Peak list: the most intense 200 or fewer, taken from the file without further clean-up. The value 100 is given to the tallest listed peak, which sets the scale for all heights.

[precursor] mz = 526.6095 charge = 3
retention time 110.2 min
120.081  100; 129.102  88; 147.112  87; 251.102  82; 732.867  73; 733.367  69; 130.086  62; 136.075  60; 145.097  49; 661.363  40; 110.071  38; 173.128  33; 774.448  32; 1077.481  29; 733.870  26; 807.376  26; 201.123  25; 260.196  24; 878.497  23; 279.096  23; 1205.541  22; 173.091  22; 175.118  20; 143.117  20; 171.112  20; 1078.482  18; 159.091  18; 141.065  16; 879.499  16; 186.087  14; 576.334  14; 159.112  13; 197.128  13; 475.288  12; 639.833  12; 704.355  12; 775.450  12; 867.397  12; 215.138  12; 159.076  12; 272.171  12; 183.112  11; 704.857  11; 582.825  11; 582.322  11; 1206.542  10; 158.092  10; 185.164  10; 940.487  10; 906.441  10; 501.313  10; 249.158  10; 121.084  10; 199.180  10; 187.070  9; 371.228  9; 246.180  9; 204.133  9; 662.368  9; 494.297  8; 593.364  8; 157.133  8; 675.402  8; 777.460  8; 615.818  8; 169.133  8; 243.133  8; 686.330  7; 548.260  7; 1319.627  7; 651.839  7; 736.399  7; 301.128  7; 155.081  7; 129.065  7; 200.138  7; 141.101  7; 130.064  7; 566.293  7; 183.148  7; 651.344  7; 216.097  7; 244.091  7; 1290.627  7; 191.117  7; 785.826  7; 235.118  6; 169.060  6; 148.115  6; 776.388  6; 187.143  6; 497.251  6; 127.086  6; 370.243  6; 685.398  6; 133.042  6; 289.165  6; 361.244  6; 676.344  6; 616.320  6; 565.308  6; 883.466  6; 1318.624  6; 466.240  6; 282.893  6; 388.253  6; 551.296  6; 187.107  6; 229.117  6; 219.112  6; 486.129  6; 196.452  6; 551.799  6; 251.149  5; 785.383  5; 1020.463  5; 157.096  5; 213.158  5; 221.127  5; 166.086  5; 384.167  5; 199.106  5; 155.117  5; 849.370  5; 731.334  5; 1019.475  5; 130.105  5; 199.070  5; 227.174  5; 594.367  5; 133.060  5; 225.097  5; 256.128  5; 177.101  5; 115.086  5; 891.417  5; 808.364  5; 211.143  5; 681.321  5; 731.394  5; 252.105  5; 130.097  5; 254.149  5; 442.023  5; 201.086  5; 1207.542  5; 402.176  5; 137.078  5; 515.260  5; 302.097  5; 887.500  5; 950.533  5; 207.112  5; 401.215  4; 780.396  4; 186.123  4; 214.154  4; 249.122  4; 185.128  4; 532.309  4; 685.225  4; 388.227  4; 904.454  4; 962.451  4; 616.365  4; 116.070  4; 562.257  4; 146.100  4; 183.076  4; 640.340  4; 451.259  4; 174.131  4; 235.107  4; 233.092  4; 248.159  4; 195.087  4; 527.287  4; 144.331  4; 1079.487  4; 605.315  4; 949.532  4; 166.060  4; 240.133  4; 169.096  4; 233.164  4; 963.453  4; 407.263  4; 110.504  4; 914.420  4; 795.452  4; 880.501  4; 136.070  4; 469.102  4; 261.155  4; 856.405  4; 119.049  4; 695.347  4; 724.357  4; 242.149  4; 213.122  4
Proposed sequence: IGEDYIRDLDQLK
Certainty: confident, 99%
Modified residues: none | Precursor error: -1.9 ppm | Intensity explained: 30% | From protein: Alpha-1,4 glucan phosphorylase (PYGM, A0A671VHS9)
Assigned peaks: 129.10 (y1-H2O) | 147.11 (y1) | 732.87 (y12^2) | 733.37 (y12^2 M+1) | 130.09 (y1-NH3) | 136.08 (immonium Y) | 733.87 (y12^2 M+2) | 260.20 (y2) | 143.12 (a2) | 171.11 (b2) | 639.83 (y10^2) | 704.36 (y11^2) | 704.86 (y11^2 M+1) | 582.83 (y9^2 M+1) | 582.32 (y9^2) | 371.23 (y3-NH3) | 1319.63 (b11 M+1) | 1290.63 (a11) | 148.12 (y1 M+1) | 370.24 (y3-H2O) | 1318.62 (b11) | 388.25 (y3) | 731.39 (y6) | 137.08 (immonium Y M+1) | 302.10 (int(GED)) | 962.45 (b8) | 616.37 (y5) | 640.34 (y10^2 M+1) | 963.45 (b8 M+1) | 695.35 (y11-H2O^2) | 724.36 (y12-NH3^2)

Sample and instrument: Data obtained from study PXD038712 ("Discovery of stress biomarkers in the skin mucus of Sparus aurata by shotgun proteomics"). This one is from Sparus aurata. Experimental condition: material: skin mucus; treatment: hypoxia. Digestion of the proteins employed trypsin. MS instrument: Q Exactive.